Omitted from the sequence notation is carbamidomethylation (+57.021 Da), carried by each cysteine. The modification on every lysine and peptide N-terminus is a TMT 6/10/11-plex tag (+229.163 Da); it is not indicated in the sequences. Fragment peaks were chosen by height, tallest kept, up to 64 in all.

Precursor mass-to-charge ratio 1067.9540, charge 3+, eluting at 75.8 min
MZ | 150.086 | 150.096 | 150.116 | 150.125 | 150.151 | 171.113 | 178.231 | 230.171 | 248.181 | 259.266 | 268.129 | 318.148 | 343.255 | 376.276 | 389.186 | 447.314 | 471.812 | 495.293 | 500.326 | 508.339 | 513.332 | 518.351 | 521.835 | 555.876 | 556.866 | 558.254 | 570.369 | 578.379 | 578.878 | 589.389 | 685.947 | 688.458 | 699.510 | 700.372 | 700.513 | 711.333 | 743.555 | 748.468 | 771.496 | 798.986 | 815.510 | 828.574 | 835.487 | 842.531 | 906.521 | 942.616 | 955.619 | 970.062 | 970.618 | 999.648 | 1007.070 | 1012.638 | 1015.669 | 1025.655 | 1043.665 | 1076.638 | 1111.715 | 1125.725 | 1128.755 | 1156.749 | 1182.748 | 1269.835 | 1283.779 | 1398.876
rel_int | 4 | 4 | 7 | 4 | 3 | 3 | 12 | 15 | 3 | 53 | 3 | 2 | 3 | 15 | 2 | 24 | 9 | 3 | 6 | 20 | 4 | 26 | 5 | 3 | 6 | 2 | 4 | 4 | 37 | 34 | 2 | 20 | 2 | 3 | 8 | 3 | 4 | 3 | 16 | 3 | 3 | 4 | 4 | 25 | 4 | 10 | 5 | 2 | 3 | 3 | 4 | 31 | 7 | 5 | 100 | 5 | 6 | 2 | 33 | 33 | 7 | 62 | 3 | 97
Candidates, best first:
* LKAGNTIIEPTSGNTGIGLAM[Oxidation]VAAAK - very strong
PTMs: oxidation on M21 | Explained intensity: 79% | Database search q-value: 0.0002 | Source protein: Cysteine synthase (cysK, P37887) | Position in protein: 62-87 | Species: Bacillus subtilis | Stretches of unproven order: A3-G4, S12-G16, G18-A20
Fragment annotation: 376.276: y1, 447.314: y2, 518.351: y3, 589.389: y4, 688.458: y5, 835.487: y6, 1076.638: y9, 343.255: b1, 700.513: b2, 828.574: b4, 942.616: b5, 471.812: b5^2, 1043.665: b6, 1156.749: b7, 578.878: b7^2, 1269.835: b8, 1398.876: b9, 748.468: b10^2, 798.986: b11^2, 1007.070: b16^2, 771.496: y6-CH4SO, 842.531: y7-CH4SO, 955.619: y8-CH4SO, 1012.638: y9-CH4SO, 1125.725: y10-CH4SO, 1182.748: y11-CH4SO, 1025.655: b6-H2O, 513.332: b6-H2O^2, 570.369: b7-NH3^2, 743.555: a3, 1015.669: a6, 1128.755: a7, 171.113: internal GI, 318.148: internal AM[Oxidation]V, 389.186: internal GLAM[Oxidation], 558.254: internal PTSGNT, 230.171: cleaved tag

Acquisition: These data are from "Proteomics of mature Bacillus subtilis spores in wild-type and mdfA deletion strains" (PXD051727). Biological source: Bacillus subtilis PY79. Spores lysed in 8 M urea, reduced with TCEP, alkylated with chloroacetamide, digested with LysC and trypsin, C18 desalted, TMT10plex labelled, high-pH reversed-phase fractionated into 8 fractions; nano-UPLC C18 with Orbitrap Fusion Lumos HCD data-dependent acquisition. Experimental condition: strain: PY79; material: mature spores; extract: high pH reversed-phase peptide fraction; fraction: 7. Proteolysis was carried out with trypsin.